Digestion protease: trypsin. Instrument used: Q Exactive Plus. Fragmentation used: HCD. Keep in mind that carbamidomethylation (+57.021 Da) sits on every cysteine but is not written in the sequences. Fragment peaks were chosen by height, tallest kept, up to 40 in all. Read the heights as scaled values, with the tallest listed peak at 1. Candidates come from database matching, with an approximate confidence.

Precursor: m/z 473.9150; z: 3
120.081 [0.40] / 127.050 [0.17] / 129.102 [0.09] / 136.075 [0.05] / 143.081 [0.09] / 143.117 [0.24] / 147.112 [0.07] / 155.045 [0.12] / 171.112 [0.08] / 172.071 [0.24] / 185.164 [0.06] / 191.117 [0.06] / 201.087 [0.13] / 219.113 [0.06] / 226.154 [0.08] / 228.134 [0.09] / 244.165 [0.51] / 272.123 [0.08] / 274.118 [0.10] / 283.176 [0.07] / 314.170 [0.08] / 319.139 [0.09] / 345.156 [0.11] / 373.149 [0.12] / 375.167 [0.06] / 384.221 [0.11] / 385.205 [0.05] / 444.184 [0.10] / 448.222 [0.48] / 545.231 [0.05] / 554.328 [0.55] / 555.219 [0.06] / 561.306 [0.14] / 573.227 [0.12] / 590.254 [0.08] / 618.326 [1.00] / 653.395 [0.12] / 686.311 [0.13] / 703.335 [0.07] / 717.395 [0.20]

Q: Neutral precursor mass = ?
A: Applying (m/z − 1.00728) × 3 yields 1418.723 Da.

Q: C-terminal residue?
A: Lysine, i.e. K.

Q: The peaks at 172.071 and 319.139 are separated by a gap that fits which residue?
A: They sit 147.068 apart, and that matches phenylalanine (F) (residue mass 147.068).

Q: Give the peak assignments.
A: 147.112 -> y1 | 244.165 -> y2 | 448.222 -> y4 | 561.306 -> y5 | 618.326 -> y6 | 717.395 -> y7 | 172.071 -> b2 | 319.139 -> b3 | 590.254 -> b6 | 703.335 -> b7 | 129.102 -> y1-H2O | 226.154 -> y2-H2O | 384.221 -> y4-CH4SO | 554.328 -> y6-CH4SO | 653.395 -> y7-CH4SO | 155.045 -> b2-NH3 | 373.149 -> b4-NH3 | 444.184 -> b5-NH3 | 573.227 -> b6-NH3 | 686.311 -> b7-NH3 | 143.081 -> AA internal | 143.117 -> GL-CO internal | 171.112 -> GL internal | 191.117 -> FA-CO internal | 201.087 -> AE internal | 219.113 -> FA internal | 228.134 -> GLG internal | 272.123 -> AAE internal | 314.170 -> AEL internal | 375.167 -> GLGM(ox) internal | 385.205 -> AAEL internal | 120.081 -> Imm-F

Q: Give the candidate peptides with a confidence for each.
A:
- GNFAAELVGLGM(ox)PK (near certain)

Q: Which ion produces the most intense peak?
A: The ion y6 gives the peak at m/z 618.326; it corresponds to the last 6 residues (GLGMPK), charge 1+.